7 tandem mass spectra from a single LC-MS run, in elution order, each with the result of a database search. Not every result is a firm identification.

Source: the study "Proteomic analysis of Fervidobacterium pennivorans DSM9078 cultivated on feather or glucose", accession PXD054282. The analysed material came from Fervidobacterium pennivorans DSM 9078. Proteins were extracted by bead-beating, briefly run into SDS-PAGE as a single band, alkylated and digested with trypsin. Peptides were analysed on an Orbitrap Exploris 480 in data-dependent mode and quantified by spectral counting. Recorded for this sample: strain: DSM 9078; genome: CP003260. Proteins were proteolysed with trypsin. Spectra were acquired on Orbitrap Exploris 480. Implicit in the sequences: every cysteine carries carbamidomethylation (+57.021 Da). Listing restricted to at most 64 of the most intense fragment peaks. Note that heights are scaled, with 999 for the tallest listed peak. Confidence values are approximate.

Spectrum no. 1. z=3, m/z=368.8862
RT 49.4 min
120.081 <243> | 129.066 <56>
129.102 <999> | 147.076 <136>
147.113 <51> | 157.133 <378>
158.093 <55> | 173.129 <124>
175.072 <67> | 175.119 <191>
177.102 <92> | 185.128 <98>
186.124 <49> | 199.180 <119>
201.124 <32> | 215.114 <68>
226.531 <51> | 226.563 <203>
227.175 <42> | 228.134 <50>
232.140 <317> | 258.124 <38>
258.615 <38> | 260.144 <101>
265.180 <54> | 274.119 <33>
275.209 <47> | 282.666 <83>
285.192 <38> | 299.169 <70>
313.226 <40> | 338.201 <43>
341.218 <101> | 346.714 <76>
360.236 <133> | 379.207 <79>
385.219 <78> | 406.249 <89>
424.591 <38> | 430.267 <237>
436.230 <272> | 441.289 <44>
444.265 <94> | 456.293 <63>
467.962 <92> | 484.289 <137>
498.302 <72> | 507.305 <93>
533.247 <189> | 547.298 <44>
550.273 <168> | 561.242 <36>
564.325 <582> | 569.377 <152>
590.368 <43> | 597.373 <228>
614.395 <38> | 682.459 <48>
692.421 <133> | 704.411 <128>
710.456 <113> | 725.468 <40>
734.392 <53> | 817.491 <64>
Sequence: SSIINAIMKK
ID confidence: 90%
Modifications: none | Error: -0.4 ppm | Protein match: GTPase Era (era, H9UA40) | Neutral mass: 1103.637 Da
What each peak is:
- 129.102: y1-18
- 147.076: a2
- 147.113: y1
- 175.072: b2
- 275.209: y2
- 406.249: y3
- 590.368: y5
- 704.411: y6
- 817.491: y7
Probably mixed in: MKIAINGFGR [z=3] - y1 175.119, y2 232.140, b2 260.144, y3 379.207, y4 436.230, b4 444.265, y5 550.273, y7 734.392

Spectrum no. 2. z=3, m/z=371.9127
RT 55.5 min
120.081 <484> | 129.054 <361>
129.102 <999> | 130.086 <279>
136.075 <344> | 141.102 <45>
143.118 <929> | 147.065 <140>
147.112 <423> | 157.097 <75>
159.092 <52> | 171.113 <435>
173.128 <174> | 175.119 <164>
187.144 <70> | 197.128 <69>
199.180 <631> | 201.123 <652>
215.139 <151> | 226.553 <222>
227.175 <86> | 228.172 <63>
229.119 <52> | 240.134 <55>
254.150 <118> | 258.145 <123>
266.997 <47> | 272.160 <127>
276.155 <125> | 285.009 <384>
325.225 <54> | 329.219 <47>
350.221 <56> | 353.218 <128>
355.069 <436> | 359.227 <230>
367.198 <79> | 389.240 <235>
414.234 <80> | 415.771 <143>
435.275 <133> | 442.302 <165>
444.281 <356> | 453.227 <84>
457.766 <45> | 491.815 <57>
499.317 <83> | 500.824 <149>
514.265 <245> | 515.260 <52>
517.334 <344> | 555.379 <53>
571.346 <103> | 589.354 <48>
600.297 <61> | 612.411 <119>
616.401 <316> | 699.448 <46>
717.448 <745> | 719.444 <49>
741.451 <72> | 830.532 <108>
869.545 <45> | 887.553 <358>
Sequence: ILGLTVKIEK
ID confidence: 99%
Modifications: none | Error: -0.6 ppm | Protein match: Response regulator containing a CheY-like receiver domain and an HD-GYP domain (Ferpe_1933, H9UEN9) | Neutral mass: 1112.716 Da
What each peak is:
- 129.102: y1-18
- 130.086: y1-17
- 147.112: y1
- 199.180: a2
- 227.175: b2
- 254.150: internal-GLT-18
- 258.145: y2-18
- 272.160: internal-GLT
- 276.155: y2
- 329.219: internal-TVK
- 350.221: y6-18^2
- 359.227: y6^2
- 389.240: y3
- 415.771: y7^2
- 435.275: y8-18^2
- 442.302: internal-LTVK
- 444.281: y8^2
- 491.815: y9-18^2
- 500.824: y9^2
- 517.334: y4
- 616.401: y5
- 717.448: y6
- 830.532: y7
- 869.545: y8-18
- 887.553: y8

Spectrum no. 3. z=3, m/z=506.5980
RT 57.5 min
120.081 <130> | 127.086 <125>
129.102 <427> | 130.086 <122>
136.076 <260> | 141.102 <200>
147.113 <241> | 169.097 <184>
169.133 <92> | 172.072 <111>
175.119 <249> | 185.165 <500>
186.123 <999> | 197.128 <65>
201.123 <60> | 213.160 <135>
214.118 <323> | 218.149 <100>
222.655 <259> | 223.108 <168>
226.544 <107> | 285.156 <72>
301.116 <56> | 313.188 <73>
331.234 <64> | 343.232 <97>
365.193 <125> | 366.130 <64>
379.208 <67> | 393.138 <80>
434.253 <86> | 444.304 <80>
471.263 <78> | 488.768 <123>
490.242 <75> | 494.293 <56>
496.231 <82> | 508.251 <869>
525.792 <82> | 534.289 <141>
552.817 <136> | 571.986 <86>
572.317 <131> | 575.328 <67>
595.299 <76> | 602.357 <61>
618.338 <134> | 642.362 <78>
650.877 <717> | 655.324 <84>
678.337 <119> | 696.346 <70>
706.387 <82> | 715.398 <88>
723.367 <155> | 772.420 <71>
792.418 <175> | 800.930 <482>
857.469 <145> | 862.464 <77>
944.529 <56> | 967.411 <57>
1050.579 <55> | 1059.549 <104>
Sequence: NIHMVTVNDYLAK
ID confidence: 90%
Modifications: none | Error: +0.9 ppm | Protein match: Protein translocase subunit SecA (secA, H9UDU6) | Neutral mass: 1516.772 Da
What each peak is:
- 129.102: y1-18
- 130.086: y1-17
- 136.076: imm(Y)
- 147.113: y1
- 201.123: y2-17
- 218.149: y2
- 331.234: y3
- 365.193: b3
- 494.293: y4
- 496.231: b4
- 595.299: b5
- 678.337: b6-18
- 696.346: b6
- 723.367: y6

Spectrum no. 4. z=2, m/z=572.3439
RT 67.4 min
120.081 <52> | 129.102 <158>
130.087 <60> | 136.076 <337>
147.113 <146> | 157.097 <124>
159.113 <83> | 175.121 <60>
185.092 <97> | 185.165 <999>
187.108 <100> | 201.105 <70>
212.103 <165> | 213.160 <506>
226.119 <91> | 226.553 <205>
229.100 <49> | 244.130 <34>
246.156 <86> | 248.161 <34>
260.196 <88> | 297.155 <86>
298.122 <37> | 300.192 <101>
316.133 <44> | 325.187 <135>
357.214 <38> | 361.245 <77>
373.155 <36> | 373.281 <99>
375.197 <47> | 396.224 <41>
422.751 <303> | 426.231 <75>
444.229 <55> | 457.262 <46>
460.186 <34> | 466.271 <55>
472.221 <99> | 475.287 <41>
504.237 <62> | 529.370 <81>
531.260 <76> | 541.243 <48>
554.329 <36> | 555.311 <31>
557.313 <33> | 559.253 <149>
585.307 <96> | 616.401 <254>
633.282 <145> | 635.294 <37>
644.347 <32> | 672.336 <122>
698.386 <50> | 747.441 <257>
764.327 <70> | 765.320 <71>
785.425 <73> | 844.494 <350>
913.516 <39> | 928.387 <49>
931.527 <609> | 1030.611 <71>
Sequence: IVSPMSGVILK
ID confidence: 99%
Modifications: none | Error: -0.1 ppm | Protein match: Acetyl/propionyl-CoA carboxylase, alpha subunit (Ferpe_1624, H9UDU0) | Neutral mass: 1142.673 Da
What each peak is:
- 129.102: y1-18
- 130.087: y1-17
- 147.113: y1
- 157.097: internal-GV
- 159.113: internal-VS-28
- 185.092: internal-SP
- 185.165: a2
- 187.108: internal-VS
- 201.105: internal-PM-28
- 213.160: b2
- 226.119: internal-SGV-18
- 229.100: internal-PM
- 244.130: internal-SGV
- 260.196: y2
- 298.122: internal-SPM-18
- 300.192: b3
- 316.133: internal-SPM
- 357.214: internal-SGVI
- 373.155: internal-PMSG
- 373.281: y3
- 422.751: y8^2
- 457.262: y9-18^2
- 466.271: y9^2
- 472.221: internal-PMSGV
- 529.370: y5
- 585.307: internal-PMSGVI
- 616.401: y6
- 644.347: a7
- 672.336: b7
- 747.441: y7
- 844.494: y8
- 913.516: y9-18
- 931.527: y9

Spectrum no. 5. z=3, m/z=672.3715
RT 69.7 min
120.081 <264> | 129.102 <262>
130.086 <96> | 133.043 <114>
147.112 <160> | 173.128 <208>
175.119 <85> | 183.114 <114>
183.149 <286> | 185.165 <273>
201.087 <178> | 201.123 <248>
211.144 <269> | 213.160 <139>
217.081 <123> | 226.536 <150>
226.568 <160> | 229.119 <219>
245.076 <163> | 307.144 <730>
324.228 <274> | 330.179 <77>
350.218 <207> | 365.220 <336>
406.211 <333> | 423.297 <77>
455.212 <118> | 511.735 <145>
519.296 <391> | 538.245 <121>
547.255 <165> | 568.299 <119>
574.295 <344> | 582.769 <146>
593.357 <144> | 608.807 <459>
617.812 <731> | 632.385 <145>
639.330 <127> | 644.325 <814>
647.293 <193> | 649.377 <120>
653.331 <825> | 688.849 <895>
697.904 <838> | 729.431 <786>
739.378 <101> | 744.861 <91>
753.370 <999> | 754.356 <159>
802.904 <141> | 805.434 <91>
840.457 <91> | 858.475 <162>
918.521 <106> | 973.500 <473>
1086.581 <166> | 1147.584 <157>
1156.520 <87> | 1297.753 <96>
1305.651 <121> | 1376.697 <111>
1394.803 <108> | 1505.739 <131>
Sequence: LSFCLPPEEKIIEGVKR
ID confidence: 90%
Modifications: only the fixed ones | Error: +0.3 ppm | Protein match: Transcriptional regulator with HTH domain and aminotransferase domain (Ferpe_0343, H9UAE1) | Neutral mass: 2014.093 Da
What each peak is:
- 120.081: imm(F)
- 133.043: imm(C(cam))
- 173.128: a2
- 175.119: y1
- 183.114: b2-18
- 201.123: b2
- 330.179: b3-18
- 649.377: y11^2
- 697.904: y12^2
- 1297.753: y11
- 1394.803: y12

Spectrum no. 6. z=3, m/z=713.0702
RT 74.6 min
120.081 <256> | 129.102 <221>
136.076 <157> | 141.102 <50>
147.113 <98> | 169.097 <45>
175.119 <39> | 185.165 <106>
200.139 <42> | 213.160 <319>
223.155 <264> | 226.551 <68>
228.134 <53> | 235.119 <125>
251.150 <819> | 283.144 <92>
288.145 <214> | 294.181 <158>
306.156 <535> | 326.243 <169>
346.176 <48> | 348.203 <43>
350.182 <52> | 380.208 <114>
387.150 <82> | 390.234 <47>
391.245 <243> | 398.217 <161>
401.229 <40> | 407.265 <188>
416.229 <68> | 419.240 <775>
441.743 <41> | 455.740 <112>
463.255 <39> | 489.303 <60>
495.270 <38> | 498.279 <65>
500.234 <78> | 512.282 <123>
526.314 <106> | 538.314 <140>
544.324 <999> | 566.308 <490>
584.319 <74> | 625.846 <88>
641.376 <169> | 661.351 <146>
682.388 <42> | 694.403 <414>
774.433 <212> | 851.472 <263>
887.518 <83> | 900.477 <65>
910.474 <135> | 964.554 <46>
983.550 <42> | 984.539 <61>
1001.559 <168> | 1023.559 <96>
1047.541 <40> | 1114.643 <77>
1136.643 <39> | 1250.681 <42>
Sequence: RPKDNVAEILNIIGDVKDK
ID confidence: 99%
Modifications: none | Error: -0.7 ppm | Protein match: Ribose-phosphate pyrophosphokinase (prs, H9UBV1) | Neutral mass: 2136.189 Da
What each peak is:
- 129.102: y1-18
- 147.113: y1
- 390.234: y3
- 455.740: b8^2
- 489.303: y4
- 512.282: b9^2
- 625.846: b11^2
- 661.351: y6
- 682.388: b12^2
- 774.433: y7
- 887.518: y8
- 910.474: b8
- 983.550: y9-18
- 984.539: y9-17
- 1001.559: y9
- 1023.559: b9
- 1114.643: y10
- 1136.643: b10
- 1250.681: b11

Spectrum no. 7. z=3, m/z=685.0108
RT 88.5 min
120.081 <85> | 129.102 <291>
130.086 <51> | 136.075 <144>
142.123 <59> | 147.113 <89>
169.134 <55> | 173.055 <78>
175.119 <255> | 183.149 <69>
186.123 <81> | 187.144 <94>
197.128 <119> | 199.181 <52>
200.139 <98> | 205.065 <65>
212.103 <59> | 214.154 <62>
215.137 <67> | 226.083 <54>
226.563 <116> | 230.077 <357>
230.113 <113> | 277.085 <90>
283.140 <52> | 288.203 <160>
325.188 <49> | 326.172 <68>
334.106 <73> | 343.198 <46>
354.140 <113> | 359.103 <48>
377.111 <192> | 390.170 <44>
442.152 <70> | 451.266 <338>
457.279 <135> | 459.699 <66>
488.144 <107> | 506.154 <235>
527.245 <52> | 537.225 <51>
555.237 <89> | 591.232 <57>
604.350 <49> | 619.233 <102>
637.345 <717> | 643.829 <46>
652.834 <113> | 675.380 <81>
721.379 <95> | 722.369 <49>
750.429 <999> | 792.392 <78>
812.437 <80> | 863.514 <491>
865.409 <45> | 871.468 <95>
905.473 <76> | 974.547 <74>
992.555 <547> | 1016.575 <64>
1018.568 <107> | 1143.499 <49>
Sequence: QNQMAPEHVLLAMLENSK
ID confidence: 60%
Neutral mass: 2052.011 Da
What each peak is:
- 129.102: y1-18
- 130.086: y1-17
- 147.113: y1
- 226.083: b2-17
- 230.113: y4-18^2
- 354.140: b3-17
- 459.699: b8-18^2
- 555.237: b5-18
- 792.392: y7
- 905.473: y8
- 1018.568: y9
Probably mixed in: DGGM[Oxidation]EIIWYLR [z=2] - b2 173.055, y1 175.119, b3 230.077, y2 288.203, b4 377.111, y3 451.266, b5 506.154, y4 637.345, y5 750.429, y6 863.514, y7 992.555